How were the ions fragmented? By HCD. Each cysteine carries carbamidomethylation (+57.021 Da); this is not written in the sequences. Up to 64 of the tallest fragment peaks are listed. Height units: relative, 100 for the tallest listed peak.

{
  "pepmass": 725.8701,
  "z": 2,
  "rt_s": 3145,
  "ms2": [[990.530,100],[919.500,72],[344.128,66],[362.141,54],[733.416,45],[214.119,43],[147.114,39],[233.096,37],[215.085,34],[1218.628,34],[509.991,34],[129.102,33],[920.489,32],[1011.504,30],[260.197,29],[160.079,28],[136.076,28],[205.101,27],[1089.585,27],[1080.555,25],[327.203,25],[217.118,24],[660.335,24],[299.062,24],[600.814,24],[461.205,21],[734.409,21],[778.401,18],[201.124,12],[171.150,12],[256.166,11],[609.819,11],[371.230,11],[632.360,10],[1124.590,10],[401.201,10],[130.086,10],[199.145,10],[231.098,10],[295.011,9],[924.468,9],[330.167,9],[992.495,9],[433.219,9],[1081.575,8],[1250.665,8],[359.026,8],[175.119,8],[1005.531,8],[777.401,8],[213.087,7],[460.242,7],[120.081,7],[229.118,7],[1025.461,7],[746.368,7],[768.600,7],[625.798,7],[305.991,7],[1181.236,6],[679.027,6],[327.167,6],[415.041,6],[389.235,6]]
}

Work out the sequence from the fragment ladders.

The precursor is at m/z 725.8701, its charge is 2+, and its neutral mass is 1449.726 Da.

y series | from C-terminus | start H2O + H+ (19.018):
y1 147.114: +128.096 = K
y2 260.197: +113.083 = L/I
y3 389.235: +129.038 = E
y5 632.360: +243.125 = a gap that fits D + K, or R + S (order open)
y6 733.416: +101.056 = T
y7 919.500: +186.084 = W
y8 990.530: +71.030 = A
y9 1089.585: +99.055 = V
y10 1218.628: +129.043 = E
From the final y ion to the whole peptide (MH+): 232.10 = a gap that fits M + T (order open)

With a proton (1.007) as the starting point, the b ladder from the N-terminus reads:
b2 233.096: +232.089 = a gap that fits M + T (order open)
b3 362.141: +129.045 = E
b4 461.205: +99.064 = V

Partial sequence: [232.089]EVAWT[243.125]ELK. Each L may be isoleucine.

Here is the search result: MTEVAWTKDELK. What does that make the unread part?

Gap 232.089 -> MT (232.088)
Gap 243.125 -> KD (243.122)
Peptide mass: 1449.717 Da (calculated).

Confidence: almost certain
Peak annotations: 990.530 [y8]; 919.500 [y7]; 344.128 [b3-H2O]; 362.141 [b3]; 733.416 [y6]; 147.114 [y1]; 233.096 [b2]; 215.085 [b2-H2O]; 1218.628 [y10]; 129.102 [y1-H2O]; 260.197 [y2]; 205.101 [a2]; 1089.585 [y9]; 660.335 [y11++]; 600.814 [y10-H2O++]; 461.205 [b4]; 201.124 [internal-EV-CO]; 609.819 [y10++]; 371.230 [y3-H2O]; 632.360 [y5]; 401.201 [internal-TEVA]; 130.086 [y1-NH3]; 231.098 [internal-TE]; 330.167 [internal-TEV]; 213.087 [internal-TE-H2O]; 460.242 [y7++]; 229.118 [internal-EV]; 389.235 [y3]